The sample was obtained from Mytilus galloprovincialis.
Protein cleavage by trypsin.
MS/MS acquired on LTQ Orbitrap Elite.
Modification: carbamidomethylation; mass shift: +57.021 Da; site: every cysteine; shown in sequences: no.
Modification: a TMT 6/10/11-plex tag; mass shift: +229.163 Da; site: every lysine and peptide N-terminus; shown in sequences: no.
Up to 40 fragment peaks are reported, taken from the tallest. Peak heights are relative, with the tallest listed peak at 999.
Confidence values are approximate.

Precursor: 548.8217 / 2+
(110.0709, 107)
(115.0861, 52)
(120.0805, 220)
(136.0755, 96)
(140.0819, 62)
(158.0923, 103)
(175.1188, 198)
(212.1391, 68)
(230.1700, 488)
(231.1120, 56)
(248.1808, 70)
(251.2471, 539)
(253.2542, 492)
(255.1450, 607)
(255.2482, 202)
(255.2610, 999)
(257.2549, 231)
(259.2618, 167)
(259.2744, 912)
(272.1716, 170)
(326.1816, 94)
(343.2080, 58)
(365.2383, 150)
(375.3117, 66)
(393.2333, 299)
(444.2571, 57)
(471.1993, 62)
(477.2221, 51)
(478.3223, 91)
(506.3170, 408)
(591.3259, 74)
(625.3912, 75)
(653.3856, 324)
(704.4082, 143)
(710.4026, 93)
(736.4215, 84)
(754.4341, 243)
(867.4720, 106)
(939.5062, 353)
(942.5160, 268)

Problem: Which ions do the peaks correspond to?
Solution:
  120.0805 imm. F
  136.0755 imm. Y
  158.0923 y1-17
  175.1188 y1
  230.1700 intact tag
  255.1450 y2-17
  272.1716 y2
  326.1816 y3-17
  343.2080 y3
  365.2383 a1
  393.2333 b1
  444.2571 y4
  478.3223 a2
  506.3170 b2
  591.3259 y5
  625.3912 a3
  653.3856 b3
  704.4082 y6
  736.4215 b4-18
  754.4341 b4

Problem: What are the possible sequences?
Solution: YLFTAPR
Probability correct: 0.99

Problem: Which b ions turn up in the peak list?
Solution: b1, b2, b3 and b4.

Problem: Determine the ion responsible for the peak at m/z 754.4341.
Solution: The identity of the m/z 754.4341 peak is b4: the first 4 residues (YLFT), charge 1+.

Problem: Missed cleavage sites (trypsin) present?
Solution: Missed cleavages: none.